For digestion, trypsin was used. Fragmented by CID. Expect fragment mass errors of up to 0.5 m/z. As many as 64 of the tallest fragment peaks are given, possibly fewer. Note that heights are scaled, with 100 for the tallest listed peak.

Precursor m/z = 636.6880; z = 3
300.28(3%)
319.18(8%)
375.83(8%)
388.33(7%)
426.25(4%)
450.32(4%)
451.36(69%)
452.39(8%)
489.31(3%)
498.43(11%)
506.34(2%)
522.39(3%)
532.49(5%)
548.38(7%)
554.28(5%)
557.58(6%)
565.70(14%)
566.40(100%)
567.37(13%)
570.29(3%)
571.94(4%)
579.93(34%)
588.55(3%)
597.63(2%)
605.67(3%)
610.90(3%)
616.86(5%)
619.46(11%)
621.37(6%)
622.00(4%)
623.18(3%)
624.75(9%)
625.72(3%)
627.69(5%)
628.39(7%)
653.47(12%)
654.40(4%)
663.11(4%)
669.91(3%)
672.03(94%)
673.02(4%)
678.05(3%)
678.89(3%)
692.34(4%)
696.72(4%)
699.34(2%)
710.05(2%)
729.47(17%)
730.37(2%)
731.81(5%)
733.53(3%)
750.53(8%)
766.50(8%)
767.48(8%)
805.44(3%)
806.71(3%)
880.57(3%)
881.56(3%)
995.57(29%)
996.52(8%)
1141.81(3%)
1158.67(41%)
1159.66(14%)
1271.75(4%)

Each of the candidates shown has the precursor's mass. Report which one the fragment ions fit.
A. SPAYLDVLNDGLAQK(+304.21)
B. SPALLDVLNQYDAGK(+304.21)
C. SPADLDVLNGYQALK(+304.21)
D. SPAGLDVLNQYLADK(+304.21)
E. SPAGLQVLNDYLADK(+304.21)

E fits best. Count the b and y ions that match: 2 for A, 3 for B, 2 for C, 9 for D and 16 for E.

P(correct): 99%
Matched peaks: b5+ 426.25, y1+ 451.36, y1+ isotope 452.39, b10++ 498.43, y2-H2O+ 548.38, b6+ 554.28, y2+ 566.40, y2+ isotope 567.37, y7++ 571.94, b11++ 579.93, y3-H2O+ or y8-H2O++ 619.46, y8++ 628.39, b7+ 653.47, b7+ isotope 654.40, b13++ 672.03, y9++ 678.05, b14++ 729.47, y4+ 750.53, b8+ 766.50, b9+ 880.57, b10+ 995.57, b10+ isotope 996.52, b11+ 1158.67, b11+ isotope 1159.66, b12+ 1271.75